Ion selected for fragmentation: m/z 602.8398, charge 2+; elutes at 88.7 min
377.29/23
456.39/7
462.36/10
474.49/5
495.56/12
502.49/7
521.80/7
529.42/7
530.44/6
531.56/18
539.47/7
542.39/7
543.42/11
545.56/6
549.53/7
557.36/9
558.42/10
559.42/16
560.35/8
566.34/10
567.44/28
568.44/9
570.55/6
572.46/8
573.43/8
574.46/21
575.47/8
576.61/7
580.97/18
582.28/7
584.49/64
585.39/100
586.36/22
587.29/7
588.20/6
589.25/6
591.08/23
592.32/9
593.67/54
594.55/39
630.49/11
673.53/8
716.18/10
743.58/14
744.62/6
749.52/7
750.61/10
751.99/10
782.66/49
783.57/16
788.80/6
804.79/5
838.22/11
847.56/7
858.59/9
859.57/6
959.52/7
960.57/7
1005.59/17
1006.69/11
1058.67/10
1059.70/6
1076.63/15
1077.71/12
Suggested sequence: KAFDIC(pam)PLVK [0.90]
Modifications: propionamide on C6 | Precursor error: -2.9 ppm | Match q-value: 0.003 | Taxon: Homo sapiens | Residues whose order the peaks leave open: P7-L8
Matched peaks: 456.39 y_4, 462.36 b_4, 557.36 b_5-18, 558.42 b_5-17, 593.67 precursor-18^2, 630.49 y_5, 743.58 y_6, 744.62 y_6+i, 749.52 b_6, 858.59 y_7, 859.57 y_7+i, 959.52 b_8, 1005.59 y_8, 1006.69 y_8+i, 1058.67 b_9, 1076.63 y_9, 1077.71 y_9+i

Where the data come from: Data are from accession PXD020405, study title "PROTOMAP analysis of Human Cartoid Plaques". organism=Homo sapiens. Experimental condition: material: carotid atherosclerotic plaque tissue; clinical group: carotid atherosclerosis; method: SDS-PAGE in-gel tryptic digest, label-free LC-MS/MS; fraction: gel band 8. Enzyme: trypsin. The peptide ions were fragmented by CID. Fragment tolerance: 0.5 m/z.